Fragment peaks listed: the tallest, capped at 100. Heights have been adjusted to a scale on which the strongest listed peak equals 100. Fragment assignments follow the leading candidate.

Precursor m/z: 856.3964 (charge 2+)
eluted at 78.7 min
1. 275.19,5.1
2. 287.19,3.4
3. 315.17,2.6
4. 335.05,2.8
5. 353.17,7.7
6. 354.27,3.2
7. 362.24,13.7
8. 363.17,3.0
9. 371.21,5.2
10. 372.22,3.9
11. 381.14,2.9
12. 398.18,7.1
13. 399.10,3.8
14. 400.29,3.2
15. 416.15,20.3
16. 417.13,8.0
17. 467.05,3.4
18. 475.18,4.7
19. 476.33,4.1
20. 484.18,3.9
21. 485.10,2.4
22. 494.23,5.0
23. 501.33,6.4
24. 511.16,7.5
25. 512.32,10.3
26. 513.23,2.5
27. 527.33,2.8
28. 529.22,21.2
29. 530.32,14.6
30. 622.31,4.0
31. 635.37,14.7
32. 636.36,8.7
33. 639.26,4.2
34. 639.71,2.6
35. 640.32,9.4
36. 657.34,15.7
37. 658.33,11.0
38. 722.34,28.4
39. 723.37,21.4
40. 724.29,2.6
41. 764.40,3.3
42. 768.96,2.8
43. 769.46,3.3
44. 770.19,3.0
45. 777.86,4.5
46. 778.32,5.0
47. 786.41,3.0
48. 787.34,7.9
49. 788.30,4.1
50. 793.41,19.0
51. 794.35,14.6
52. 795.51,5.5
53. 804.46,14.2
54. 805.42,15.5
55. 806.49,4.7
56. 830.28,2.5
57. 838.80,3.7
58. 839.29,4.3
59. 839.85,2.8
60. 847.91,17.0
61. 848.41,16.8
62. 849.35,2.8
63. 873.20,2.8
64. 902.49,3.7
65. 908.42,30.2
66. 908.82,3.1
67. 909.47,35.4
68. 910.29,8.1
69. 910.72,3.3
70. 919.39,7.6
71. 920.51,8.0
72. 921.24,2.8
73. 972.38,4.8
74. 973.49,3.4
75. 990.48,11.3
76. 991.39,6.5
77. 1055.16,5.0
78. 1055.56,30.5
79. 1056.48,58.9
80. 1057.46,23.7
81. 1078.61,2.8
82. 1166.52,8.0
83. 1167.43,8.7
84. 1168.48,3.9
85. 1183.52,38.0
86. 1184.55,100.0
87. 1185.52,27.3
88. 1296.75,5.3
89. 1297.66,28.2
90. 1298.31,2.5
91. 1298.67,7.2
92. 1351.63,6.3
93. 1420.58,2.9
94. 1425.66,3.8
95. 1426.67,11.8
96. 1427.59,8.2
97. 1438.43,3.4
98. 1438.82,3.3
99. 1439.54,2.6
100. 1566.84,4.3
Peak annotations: 275.19 is y(3) +GAK, 362.24 is y(4) +S, 475.18 is y(5) +L, 635.37 is y(6) +C[Carbamidomethyl], 722.34 is y(7) +S, 793.41 is y(8) +A, 908.42 is y(9) +D, 1055.56 is y(10) +F, 1183.52 is y(11) +Q, 1296.75 is y(12) +I, 1425.66 is y(13) +E, 287.19 is b(3) +TGQ, 416.15 is b(4) +E, 529.22 is b(5) +I, 657.34 is b(6) +Q, 804.46 is b(7) +F, 919.39 is b(8) +D, 990.48 is b(9) +A, 1166.52 is y(11)-NH3, 398.18 is b(4)-H2O, 512.32 is b(5)-NH3, 639.26 is b(6)-H2O, 640.32 is b(6)-NH3, 786.41 is b(7)-H2O, 787.34 is b(7)-NH3, 902.49 is b(8)-NH3, 972.38 is b(9)-H2O, 1420.58 is b(13)-NH3, 501.33 is a(5), 363.17 is y(4) isotope, 417.13 is b(4) isotope, 513.23 is b(5)-NH3 isotope, 788.30 is b(7)-NH3 isotope, 991.39 is b(9) isotope
Top candidate: TGQEIQFDASC[Carbamidomethyl]LSGAK 99%
PTMs: carbamidomethylation on C11; Elemental formula: C71H114N20O27S; Mass error: -5.9 ppm; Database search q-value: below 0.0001; Protein's organism: Prymnesium parvum; Precursor neutral mass: 1710.778 Da; Residues the ladder does not order: T1-Q3, G14-K16

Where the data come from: Source organism: Prymnesium parvum. Conditions of this sample: strain: 12B1; material: lyophilized cell pellet; extract: tryptic peptides (urea/SDS lysate). Peptides were produced with trypsin as the protease. Acquired on Orbitrap Fusion with CID. Fragment masses are of low resolution, good to about 0.5 m/z.